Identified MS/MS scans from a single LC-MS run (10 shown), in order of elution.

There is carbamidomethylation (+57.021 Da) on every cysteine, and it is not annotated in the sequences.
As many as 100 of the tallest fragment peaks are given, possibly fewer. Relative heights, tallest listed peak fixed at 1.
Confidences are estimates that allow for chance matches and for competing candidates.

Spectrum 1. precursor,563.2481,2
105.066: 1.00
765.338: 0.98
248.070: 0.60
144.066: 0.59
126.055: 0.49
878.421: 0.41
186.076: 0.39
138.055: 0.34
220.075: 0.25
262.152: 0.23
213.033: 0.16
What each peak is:
262.152 → y(2)
765.338 → y(7)
878.421 → y(8)
248.070 → b(2)
220.075 → a(2)
Call: SCIGETSESR, probability 0.90
Mods: only the fixed ones
Protein's organism: Equus caballus

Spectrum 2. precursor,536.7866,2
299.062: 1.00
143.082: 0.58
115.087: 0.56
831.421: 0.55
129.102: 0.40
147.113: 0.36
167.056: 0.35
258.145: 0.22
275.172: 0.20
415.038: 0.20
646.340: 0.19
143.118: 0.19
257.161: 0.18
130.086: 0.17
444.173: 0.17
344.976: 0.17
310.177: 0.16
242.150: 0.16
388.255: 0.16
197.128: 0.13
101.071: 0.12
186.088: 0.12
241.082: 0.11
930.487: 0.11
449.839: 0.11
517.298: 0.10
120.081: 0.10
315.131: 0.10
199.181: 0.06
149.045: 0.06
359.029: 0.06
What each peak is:
147.113 → y(1)
275.172 → y(2)
388.255 → y(3)
517.298 → y(4)
646.340 → y(5)
831.421 → y(7)
930.487 → y(8)
143.082 → b(2)
242.150 → b(3)
129.102 → y(1)-H2O
130.086 → y(1)-NH3
257.161 → y(2)-H2O
258.145 → y(2)-NH3
115.087 → a(2)
186.088 → internal GQ
315.131 → internal GQE
444.173 → internal GQEE
101.071 → immonium Q
Call: AAVGQEEIQK, probability 0.99
Mods: none
Protein's organism: Equus caballus

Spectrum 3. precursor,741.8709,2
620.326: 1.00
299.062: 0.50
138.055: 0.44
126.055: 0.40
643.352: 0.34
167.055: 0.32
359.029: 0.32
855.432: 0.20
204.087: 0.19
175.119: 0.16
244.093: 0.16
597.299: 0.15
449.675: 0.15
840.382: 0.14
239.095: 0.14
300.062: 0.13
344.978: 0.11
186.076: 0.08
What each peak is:
175.119 → y(1)
643.352 → y(6)
855.432 → y(8)
620.326 → y(11)^2
244.093 → b(3)
840.382 → b(8)
Call: GADVREPDVSPQGR, probability 0.90
Mods: none
Protein's organism: Equus caballus

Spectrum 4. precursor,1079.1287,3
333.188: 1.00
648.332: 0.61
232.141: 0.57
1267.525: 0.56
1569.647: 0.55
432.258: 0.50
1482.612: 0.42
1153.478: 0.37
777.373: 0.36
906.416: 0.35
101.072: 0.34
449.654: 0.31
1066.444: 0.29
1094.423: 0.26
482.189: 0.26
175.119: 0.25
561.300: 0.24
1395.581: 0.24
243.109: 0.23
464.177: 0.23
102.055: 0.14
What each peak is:
175.119 → y(1)
232.141 → y(2)
333.188 → y(3)
432.258 → y(4)
561.300 → y(5)
648.332 → y(6)
777.373 → y(7)
906.416 → y(8)
1066.444 → y(9)
1153.478 → y(10)
1267.525 → y(11)
1395.581 → y(12)
1482.612 → y(13)
1569.647 → y(14)
102.055 → a(1)
243.109 → internal NQ
101.072 → immonium Q
Call: EGETTQTYTEANQAAASSQNSCEESEVTGR, probability 0.90
Mods: only the fixed ones
Protein's organism: Equus caballus

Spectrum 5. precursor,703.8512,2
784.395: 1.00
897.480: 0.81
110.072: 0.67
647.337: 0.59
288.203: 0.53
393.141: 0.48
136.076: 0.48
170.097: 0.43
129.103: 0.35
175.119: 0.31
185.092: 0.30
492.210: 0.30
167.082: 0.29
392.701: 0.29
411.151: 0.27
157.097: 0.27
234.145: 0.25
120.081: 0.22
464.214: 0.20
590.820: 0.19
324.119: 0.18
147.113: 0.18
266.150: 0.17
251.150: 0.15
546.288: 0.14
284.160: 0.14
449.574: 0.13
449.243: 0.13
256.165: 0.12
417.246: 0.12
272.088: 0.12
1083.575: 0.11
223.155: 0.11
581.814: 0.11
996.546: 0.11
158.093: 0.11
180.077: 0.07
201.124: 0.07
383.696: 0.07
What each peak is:
175.119 → y(1)
288.203 → y(2)
417.246 → y(3)
546.288 → y(4)
647.337 → y(5)
784.395 → y(6)
392.701 → y(6)^2
897.480 → y(7)
449.243 → y(7)^2
996.546 → y(8)
1083.575 → y(9)
590.820 → y(10)^2
324.119 → b(3)
411.151 → b(4)
158.093 → y(1)-NH3
383.696 → y(6)-H2O^2
581.814 → y(10)-H2O^2
393.141 → b(4)-H2O
492.210 → b(5)-H2O
157.097 → internal PS-CO
167.082 → internal PS-H2O
185.092 → internal PS
223.155 → internal LH-CO
251.150 → internal LH
266.150 → internal PSV-H2O
284.160 → internal PSV
110.072 → immonium H
Call: (-17.03)-QDPSVLHTEELR, probability 0.99
Mods: cyclisation to pyroglutamate on the N-terminus

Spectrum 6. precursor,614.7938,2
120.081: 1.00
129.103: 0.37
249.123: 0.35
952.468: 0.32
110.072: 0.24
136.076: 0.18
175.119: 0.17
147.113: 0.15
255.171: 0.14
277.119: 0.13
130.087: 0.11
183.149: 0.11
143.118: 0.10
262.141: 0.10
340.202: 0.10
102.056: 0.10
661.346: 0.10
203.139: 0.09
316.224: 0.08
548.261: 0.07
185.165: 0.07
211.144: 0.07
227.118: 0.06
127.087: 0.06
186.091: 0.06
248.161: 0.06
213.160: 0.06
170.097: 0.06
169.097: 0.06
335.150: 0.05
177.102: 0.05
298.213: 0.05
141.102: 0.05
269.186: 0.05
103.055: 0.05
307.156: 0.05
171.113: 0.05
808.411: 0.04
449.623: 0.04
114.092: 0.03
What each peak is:
175.119 → y(1)
548.261 → y(4)
661.346 → y(5)
808.411 → y(6)
952.468 → y(8)
277.119 → b(2)
249.123 → a(2)
102.056 → immonium E
120.081 → immonium F
Call: FEGSFLNCVR, probability 0.99
Mods: only the fixed ones

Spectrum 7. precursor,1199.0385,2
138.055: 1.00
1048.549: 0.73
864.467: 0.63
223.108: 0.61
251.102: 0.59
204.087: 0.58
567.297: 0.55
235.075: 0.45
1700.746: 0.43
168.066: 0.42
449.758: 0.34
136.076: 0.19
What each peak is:
567.297 → y(4)
864.467 → y(7)
1048.549 → y(9)
1700.746 → y(15)
251.102 → b(2)
223.108 → a(2)
235.075 → internal SM(+15.99)
136.076 → immonium Y
Call: SYLSM(+15.99)VGSCCTSPSPTVCFLK, probability 0.90
Mods: oxidation on M5
Protein's organism: Equus caballus

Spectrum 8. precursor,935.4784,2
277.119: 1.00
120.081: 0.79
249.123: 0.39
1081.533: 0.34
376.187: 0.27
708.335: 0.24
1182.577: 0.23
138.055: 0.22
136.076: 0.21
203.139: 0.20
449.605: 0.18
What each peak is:
708.335 → y(6)
1081.533 → y(9)
1182.577 → y(10)
277.119 → b(2)
376.187 → b(3)
249.123 → a(2)
120.081 → immonium F
136.076 → immonium Y
Call: FEVALQTPLYCSLNSK, probability 0.90
Mods: only the fixed ones
Protein's organism: Equus caballus

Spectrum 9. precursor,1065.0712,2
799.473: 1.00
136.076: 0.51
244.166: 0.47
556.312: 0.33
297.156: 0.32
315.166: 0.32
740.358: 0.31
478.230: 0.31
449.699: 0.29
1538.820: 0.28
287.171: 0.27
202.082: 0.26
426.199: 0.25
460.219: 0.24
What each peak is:
244.166 → y(2)
799.473 → y(7)
1538.820 → y(14)
202.082 → b(3)
315.166 → b(4)
478.230 → b(5)
297.156 → b(4)-H2O
460.219 → b(5)-H2O
287.171 → a(4)
426.199 → internal PAQE
556.312 → internal PPFTI
136.076 → immonium Y
Call: SGGLYLPAQESQVPPFTIPK, probability 0.90
Mods: none
Protein's organism: Equus caballus

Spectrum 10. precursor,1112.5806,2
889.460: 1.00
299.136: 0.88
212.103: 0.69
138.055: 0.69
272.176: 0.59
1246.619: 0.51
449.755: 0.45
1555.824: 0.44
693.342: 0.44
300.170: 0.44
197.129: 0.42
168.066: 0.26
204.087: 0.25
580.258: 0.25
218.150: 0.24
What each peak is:
218.150 → y(2)
580.258 → y(5)
693.342 → y(6)
889.460 → y(8)
1246.619 → y(11)
1555.824 → y(14)
300.170 → b(2)
272.176 → a(2)
197.129 → internal PV
212.103 → internal PN
299.136 → internal PNS
Call: WLAPNSPVLLEDPVLCAMAK, probability 0.90
Mods: only the fixed ones
Protein's organism: Equus caballus

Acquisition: Source organism: Equus caballus. Synovial fluid from horses with varying osteoarthritis severity was analysed by label-free proteomics, both native and after ProteoMiner depletion. The study aims to find protein markers that stratify osteoarthritis severity. The sample: material: synovial fluid; extract: ProteoMiner depleted. Digestion protease: trypsin. Measurements were performed with Q Exactive as the instrument.